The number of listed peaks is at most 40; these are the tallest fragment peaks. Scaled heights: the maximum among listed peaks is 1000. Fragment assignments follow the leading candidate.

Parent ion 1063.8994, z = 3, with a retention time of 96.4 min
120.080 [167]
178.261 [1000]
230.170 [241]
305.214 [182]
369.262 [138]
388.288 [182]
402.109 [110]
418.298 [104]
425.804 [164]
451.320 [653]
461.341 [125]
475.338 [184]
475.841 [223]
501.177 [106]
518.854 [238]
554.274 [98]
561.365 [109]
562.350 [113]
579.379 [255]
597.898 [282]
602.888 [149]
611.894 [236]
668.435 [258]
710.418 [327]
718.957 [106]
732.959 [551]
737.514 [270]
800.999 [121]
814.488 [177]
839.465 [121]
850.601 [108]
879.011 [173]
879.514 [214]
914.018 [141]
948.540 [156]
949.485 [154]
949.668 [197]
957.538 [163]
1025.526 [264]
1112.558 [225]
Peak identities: 451.320 is y1+, 579.379 is y2+, 710.418 is y3+, 839.465 is y4+, 1025.526 is y6+, 1112.558 is y7+, 737.514 is b1+, 369.262 is b1++, 850.601 is b2+, 425.804 is b2++, 949.668 is b3+, 475.338 is b3++, 518.854 is b4++, 611.894 is b5++, 668.435 is b6++, 732.959 is b7++, 814.488 is b8++, 879.011 is b9++, 561.365 is y2-H2O+, 562.350 is y2-NH3+, 602.888 is b5-H2O++, 914.018 is b10-NH3++, 120.080 is imm. F, 305.214 is tag ion, 879.514 is b9++ iso1
Leading candidate: (+304.21)-K(+304.21)IVSWLEYESSFSGEEMQK(+304.21)
Certainty: strong
Lower-ranked matches: none close
Molecular formula: C126[13C]21H228N26[15N]6O43S; Error: -3.8 ppm; Matched intensity: 64%; Bonds covered: 15 of 18; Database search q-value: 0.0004; Protein match: Peptidyl-prolyl cis-trans isomerase FKBP4 (Fkbp4, P30416); Residues the ladder does not order: S10-F12, G14-E15

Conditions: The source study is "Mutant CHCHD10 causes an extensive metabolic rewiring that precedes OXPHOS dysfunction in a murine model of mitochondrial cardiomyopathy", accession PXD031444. The material is from Mus musculus. Proteolysis: trypsin. Fragmentation was carried out by HCD, with Orbitrap Fusion Lumos as the instrument.